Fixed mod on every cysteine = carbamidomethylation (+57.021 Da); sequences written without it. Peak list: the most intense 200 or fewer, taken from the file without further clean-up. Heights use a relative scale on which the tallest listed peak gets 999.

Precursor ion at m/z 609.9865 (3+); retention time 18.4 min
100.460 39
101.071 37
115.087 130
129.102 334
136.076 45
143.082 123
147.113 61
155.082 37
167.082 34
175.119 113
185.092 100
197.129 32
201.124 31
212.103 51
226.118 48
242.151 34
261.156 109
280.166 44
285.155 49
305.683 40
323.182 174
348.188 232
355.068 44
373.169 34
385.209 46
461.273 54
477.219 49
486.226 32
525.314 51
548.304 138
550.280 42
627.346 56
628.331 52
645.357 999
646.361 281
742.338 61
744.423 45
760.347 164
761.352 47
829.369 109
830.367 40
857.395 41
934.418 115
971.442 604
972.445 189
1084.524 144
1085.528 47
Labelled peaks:
a2 115.087
y1-H2O 129.102
b2 143.082
y1 147.113
internal PS-H2O 167.082
internal PS 185.092
internal VP 197.129
internal SI 201.124
b3-H2O 212.103
y2 261.156
y6++ 323.182
y3 348.188
internal KED 373.169
internal PSIS 385.209
y4 461.273
b10-H2O++ 477.219
b10++ 486.226
y5 548.304
y6-H2O 627.346
y6-NH3 628.331
y6 645.357
y6 13C 646.361
b8-H2O 742.338
y7 744.423
b8 760.347
b8 13C 761.352
b9 857.395
b10 971.442
b10 13C 972.445
b11 1084.524
b11 13C 1085.528
Assignment: AASGTKEDPNLVPSISNK (prob. 0.99)
Modifications: none; Precursor error: +0.1 ppm; Explained intensity: 84%; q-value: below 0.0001; Precursor neutral mass: 1826.938 Da

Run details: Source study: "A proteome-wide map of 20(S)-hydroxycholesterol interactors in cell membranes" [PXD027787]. The sample derives from Mus musculus. A biotinylated, photoreactive chemoproteomics probe mimicking the osteogenic oxysterol 20(S)-hydroxycholesterol was used to map its protein interactors in membranes of living mouse fibroblasts. Probe pulldowns with competition by 20(S)-hydroxycholesterol and related sterols were quantified by TMT multiplexing or label-free analysis. Sample details: strain: NIH3T3; material: cell lysate; extract: biotinylated 20(S)-hydroxycholesterol probe pulldown. For digestion, trypsin was used. The technique used to fragment the peptides was HCD.